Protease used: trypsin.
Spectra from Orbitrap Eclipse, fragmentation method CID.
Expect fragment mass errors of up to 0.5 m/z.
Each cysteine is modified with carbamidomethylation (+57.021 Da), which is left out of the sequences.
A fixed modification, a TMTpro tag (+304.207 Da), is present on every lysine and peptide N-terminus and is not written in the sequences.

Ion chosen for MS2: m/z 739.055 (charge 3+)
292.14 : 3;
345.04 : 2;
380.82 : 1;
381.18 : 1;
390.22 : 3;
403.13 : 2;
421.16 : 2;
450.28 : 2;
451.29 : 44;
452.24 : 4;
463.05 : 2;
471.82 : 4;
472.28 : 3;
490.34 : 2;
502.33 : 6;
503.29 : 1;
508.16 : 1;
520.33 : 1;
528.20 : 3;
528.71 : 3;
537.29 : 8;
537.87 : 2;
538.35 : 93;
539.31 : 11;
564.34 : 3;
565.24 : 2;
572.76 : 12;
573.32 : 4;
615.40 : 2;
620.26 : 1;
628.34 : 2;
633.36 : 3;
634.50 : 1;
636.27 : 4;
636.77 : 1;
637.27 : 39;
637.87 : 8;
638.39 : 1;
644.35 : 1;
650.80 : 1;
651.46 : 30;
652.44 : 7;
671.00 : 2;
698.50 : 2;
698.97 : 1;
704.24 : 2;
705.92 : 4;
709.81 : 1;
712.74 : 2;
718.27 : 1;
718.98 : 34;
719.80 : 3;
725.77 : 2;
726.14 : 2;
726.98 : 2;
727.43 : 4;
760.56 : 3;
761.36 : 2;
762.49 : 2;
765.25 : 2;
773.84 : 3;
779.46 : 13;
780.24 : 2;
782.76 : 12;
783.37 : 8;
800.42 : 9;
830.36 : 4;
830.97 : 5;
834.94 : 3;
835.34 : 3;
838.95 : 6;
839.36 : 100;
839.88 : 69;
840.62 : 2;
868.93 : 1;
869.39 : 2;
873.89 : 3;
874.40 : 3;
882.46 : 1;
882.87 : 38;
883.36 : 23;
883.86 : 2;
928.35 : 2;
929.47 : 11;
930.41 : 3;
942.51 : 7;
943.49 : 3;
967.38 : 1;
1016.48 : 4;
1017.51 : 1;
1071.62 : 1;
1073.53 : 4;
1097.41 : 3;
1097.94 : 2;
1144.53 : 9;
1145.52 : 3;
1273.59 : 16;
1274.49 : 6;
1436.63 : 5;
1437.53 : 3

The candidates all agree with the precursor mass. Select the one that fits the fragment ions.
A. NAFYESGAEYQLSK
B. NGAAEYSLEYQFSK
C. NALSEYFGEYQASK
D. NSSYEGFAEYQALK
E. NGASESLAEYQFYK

A; NAFYESGAEYQLSK.

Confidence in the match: firm
Peak identities:
y4++ 390.22
y1 451.29
y1 isotope 452.24
y5++ 471.82
b7-H2O++ 528.20
b7++ 537.29
y2 538.35
y2 isotope 539.31
b8++ 572.76
y3-H2O 633.36
y3-H2O isotope 634.50
b9++ or b3 637.27
y3 651.46
y3 isotope 652.44
b10++ 718.98
y4-NH3 762.49
b11-H2O++ 773.84
y4 779.46
b11++ 782.76
b4 800.42
b12-H2O++ 830.36
b12++ 839.36
b13-H2O++ 873.89
b13++ 882.87
b5 929.47
b5 isotope 930.41
y5 942.51
y5 isotope 943.49
b6 1016.48
b6 isotope 1017.51
b7 1073.53
b8 1144.53
b8 isotope 1145.52
b9 1273.59
b9 isotope 1274.49
b10 1436.63
b10 isotope 1437.53